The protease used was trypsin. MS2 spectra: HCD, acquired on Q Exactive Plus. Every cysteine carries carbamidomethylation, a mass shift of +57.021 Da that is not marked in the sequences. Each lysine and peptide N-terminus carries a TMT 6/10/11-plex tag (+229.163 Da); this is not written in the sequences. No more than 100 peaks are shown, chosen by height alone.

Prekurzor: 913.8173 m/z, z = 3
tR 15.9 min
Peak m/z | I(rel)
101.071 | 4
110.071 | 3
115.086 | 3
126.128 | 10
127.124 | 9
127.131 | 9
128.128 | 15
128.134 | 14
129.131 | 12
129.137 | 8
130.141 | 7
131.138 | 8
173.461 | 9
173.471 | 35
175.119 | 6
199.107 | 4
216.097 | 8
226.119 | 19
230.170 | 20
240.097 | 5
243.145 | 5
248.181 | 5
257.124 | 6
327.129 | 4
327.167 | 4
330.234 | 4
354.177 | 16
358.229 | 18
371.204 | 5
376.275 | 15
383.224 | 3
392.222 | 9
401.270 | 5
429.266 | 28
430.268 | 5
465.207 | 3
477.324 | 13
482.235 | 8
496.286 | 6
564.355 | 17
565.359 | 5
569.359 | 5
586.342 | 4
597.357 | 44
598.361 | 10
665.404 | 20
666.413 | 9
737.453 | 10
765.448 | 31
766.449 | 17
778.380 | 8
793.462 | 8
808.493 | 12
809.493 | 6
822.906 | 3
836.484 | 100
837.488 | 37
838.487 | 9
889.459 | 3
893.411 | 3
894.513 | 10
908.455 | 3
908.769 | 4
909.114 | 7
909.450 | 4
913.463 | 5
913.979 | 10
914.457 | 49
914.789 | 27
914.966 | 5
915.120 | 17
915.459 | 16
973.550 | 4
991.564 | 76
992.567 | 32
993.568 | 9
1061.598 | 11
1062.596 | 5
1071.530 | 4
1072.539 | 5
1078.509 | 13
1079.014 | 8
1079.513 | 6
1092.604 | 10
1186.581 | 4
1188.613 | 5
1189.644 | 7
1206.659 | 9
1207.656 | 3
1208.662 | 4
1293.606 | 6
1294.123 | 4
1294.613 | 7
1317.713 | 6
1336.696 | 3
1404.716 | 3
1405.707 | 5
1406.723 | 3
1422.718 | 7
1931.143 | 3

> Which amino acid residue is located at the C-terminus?
Lysine (K).

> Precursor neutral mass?
Computed: 2738.430 Da. Method: (m/z − 1.00728) × 3.

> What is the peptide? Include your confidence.
QAPAPAAPQQQSENTPTQTSTK (very high)

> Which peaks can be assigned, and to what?
101.07 → Imm-Q
126.13 → reporter
127.12 → reporter
127.13 → reporter
128.13 → reporter
128.13 → reporter
129.13 → reporter
129.14 → reporter
130.14 → reporter
131.14 → reporter
199.11 → int TP
216.10 → int QS
226.12 → int PQ
230.17 → whole tag
257.12 → int QQ
327.17 → int PTQ
330.23 → a1
354.18 → int PQQ
358.23 → b1
376.28 → y1
401.27 → a2
429.27 → b2
430.27 → b2 13C
477.32 → y2
482.24 → int PQQQ
496.29 → y7 2+
564.36 → y3
565.36 → y3 13C
569.36 → a4
597.36 → b4
598.36 → b4 13C
665.40 → y4
737.45 → a6
765.45 → b6
766.45 → b6 13C
793.46 → y5
808.49 → a7
809.49 → a7 13C
836.48 → b7
837.49 → b7 13C
838.49 → b7 13C2
894.51 → y6
973.55 → y7-H2O
991.56 → y7
992.57 → y7 13C
993.57 → y7 13C2
1061.60 → b9
1062.60 → b9 13C
1092.60 → y8
1189.64 → b10
1206.66 → y9
1207.66 → y9 13C
1208.66 → y9 13C2
1317.71 → b11
1405.71 → y11-NH3
1422.72 → y11

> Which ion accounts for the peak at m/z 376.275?
The m/z 376.275 peak is y1, meaning the last residue (K), charge 1+.

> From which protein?
Uncharacterized protein (CTHT_0025970, G0S697, Chaetomium thermophilum), residues 349 to 370.

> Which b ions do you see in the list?
b1, b2, b4, b6, b7, b9, b10 and b11.